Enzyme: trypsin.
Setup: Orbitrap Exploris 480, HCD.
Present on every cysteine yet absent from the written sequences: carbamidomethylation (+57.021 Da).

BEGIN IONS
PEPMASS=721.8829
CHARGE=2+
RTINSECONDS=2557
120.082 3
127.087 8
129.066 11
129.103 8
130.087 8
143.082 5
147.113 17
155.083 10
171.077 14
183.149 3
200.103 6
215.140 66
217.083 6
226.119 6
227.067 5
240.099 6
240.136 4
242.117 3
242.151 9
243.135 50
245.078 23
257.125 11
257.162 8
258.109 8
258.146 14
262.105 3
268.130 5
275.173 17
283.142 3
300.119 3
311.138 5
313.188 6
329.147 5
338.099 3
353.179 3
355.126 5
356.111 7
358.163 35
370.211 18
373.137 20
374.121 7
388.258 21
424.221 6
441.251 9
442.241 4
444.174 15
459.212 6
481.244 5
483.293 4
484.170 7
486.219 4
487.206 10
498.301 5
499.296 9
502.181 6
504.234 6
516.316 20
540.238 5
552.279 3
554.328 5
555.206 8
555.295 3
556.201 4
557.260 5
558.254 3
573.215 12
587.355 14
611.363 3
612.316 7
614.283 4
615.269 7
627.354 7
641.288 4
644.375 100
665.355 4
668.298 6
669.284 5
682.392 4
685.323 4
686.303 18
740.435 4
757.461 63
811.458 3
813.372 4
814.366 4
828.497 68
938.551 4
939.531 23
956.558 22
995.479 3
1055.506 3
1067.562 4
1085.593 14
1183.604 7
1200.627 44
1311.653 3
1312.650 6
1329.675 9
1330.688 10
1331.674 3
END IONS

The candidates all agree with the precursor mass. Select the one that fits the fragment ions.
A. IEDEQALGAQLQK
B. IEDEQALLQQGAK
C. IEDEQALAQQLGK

Candidate A, IEDEQALGAQLQK. Tally of matched b and y ions: 18 for A, 14 for B and 13 for C.

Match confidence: very high, 99%
Interpreted peaks: 129.07 int. GA, 129.10 y1-H2O, 130.09 y1-NH3, 147.11 y1, 200.10 int. QA, 215.14 a2, 217.08 int. ED-CO, 227.07 int. ED-H2O, 240.10 int. EQ-H2O, 242.15 int. QL, 243.14 b2, 245.08 int. ED, 257.13 int. GAQ, 257.16 y2-H2O, 258.11 int. EQ, 258.15 y2-NH3, 275.17 y2, 311.14 int. EQA-H2O, 313.19 int. QAL, 329.15 int. EQA, 355.13 int. DEQ-H2O, 356.11 int. EDE-H2O, 358.16 b3, 370.21 int. QLQ, 373.14 int. DEQ, 374.12 int. EDE, 388.26 y3, 441.25 int. AQLQ, 444.17 int. DEQA, 459.21 a4, 487.21 b4, 502.18 int. EDEQ, 516.32 y4, 587.36 y5, 615.27 b5, 627.35 y6-NH3, 644.38 y6, 668.30 b6-H2O, 686.30 b6, 740.44 y7-NH3, 757.46 y7, 828.50 y8, 939.53 y9-NH3, 956.56 y9, 1055.51 b10, 1085.59 y10, 1183.60 y11-NH3, 1200.63 y11, 1311.65 y12-H2O, 1312.65 y12-NH3, 1329.68 y12, 1330.69 y12 13C